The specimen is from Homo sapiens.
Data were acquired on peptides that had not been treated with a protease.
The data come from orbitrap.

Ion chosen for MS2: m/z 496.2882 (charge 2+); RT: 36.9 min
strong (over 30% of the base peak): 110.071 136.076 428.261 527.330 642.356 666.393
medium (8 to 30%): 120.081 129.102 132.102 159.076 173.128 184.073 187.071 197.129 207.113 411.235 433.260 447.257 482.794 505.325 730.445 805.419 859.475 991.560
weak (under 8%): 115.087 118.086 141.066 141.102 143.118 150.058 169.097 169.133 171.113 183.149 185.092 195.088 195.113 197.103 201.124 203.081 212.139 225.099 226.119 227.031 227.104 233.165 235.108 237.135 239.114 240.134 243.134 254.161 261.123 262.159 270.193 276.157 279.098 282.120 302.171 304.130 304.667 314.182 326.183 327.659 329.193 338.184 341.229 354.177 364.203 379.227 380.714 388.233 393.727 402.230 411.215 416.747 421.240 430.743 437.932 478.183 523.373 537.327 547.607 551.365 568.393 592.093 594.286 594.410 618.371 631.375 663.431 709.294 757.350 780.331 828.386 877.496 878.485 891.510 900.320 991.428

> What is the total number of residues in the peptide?
Peptide length = 9 residues.

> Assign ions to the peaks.
y1 +L (132.102); y3 +HG (326.183); y8 (878.485); b2 +IR (270.193); b3 +A (341.229); b5 +PI (551.365); b6 +D (666.393); b7++ +H (402.230); b8++ +G (430.743); y2-H2O (171.113); a5 (523.373); immonium H (110.071)

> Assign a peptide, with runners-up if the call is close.
#1 IRAPIDHGL (confidence 0.99)

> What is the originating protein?
Signal transducer and activator of transcription 2 (STAT2, P52630), residues 247 to 255.

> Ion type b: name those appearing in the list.
b2, b3, b5, b6, b7 and b8.

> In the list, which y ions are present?
y1, y3 and y8.

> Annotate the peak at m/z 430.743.
Identity of m/z 430.743: b8++ - the first 8 residues (IRAPIDHG), charge 2+.